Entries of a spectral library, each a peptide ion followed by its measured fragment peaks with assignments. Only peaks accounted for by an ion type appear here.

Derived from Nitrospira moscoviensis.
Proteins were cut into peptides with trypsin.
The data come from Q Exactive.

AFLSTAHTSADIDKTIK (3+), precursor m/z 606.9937
129.10 | 43.8 y1-H2O / 130.09 | 11.1 y1-NH3 / 147.11 | 18.5 y1 / 191.12 | 100.0 a2 / 219.11 | 39.2 b2 /
260.20 | 8.9 y2 / 300.16 | 4.5 int(ADI) / 310.15 | 4.3 int(TAH) / 361.25 | 11.1 y3 / 397.18 | 6.1 int(STAH) /
489.34 | 10.5 y4 / 614.83 | 4.3 y11(2+) / 717.45 | 3.6 y6 / 735.38 | 4.0 y14-H2O(2+) / 735.89 | 5.3 y14-H2O(2+) 13C /
744.39 | 5.3 y14(2+) / 800.93 | 4.5 y15(2+) / 990.55 | 8.5 y9 / 1091.61 | 9.7 y10
Conf.: almost certain

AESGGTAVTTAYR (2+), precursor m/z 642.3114
102.06 | 33.3 immonium E / 112.09 | 10.5 immonium R-NH3 / 145.06 | 8.4 int(SG) / 158.09 | 11.3 y1-NH3 / 173.09 | 93.9 a2 /
175.12 | 100.0 y1 / 201.09 | 78.2 b2 / 201.12 | 7.9 int(VT) / 202.08 | 13.4 int(SGG) / 321.16 | 13.7 y2-NH3 /
409.22 | 11.7 y3 / 510.27 | 12.8 y4 / 533.27 | 7.4 y11-H2O(2+) / 611.31 | 72.6 y5 / 710.38 | 50.6 y6 /
781.42 | 50.0 y7 / 882.46 | 18.0 y8 / 939.49 | 21.6 y9 / 996.50 | 27.7 y10 / 1083.53 | 52.2 y11
Conf.: almost certain